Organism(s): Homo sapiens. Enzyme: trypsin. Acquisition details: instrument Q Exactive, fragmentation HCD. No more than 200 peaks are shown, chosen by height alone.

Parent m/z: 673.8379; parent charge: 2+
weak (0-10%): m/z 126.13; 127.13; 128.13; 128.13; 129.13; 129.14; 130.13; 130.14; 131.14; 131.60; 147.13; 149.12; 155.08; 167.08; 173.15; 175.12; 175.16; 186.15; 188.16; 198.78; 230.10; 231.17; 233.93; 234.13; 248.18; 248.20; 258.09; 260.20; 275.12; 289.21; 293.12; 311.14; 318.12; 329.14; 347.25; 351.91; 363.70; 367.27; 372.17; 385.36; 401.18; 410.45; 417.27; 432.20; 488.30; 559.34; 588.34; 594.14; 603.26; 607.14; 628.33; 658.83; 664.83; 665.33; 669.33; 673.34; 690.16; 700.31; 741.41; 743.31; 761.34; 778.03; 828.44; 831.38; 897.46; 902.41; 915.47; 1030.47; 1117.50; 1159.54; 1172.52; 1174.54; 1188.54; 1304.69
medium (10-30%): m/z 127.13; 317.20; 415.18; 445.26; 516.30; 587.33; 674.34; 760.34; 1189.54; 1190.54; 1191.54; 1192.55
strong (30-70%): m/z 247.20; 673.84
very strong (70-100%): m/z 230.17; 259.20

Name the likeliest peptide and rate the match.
{"(+229.16)-SQAAPGSSPC(+57.02)R": "99%"}

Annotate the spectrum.
175.12 y1 | 432.20 y3 | 760.34 y7 | 831.38 y8 | 902.41 y9 | 1030.47 y10 | 317.20 b1 | 445.26 b2 | 516.30 b3 | 587.33 b4 | 741.41 b6 | 828.44 b7 | 915.47 b8 | 318.12 y2-NH3 | 415.18 y3-NH3 | 743.31 y7-NH3 | 897.46 b8-H2O | 289.21 a1 | 417.27 a2 | 488.30 a3 | 559.34 a4 | 664.83 parent-H2O++ | 673.84 parent++ | 329.14 int. PGSS | 230.17 tag ion | 126.13 tag reporter | 127.13 tag reporter | 127.13 tag reporter | 128.13 tag reporter | 128.13 tag reporter | 129.13 tag reporter | 129.14 tag reporter | 130.13 tag reporter | 130.14 tag reporter | 131.14 tag reporter | 231.17 tag ion 13C | 588.34 b4 13C | 665.33 parent-H2O++ 13C | 674.34 parent++ 13C | 761.34 y7 13C

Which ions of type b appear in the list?
b1, b2, b3, b4, b6, b7 and b8.

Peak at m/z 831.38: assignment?
The ion y8 accounts for m/z 831.38: the last 8 residues (APGSSPCR), charge 1+.

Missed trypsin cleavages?
It has none.

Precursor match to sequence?
Computed m/z 673.8378, giving +0.1 ppm error.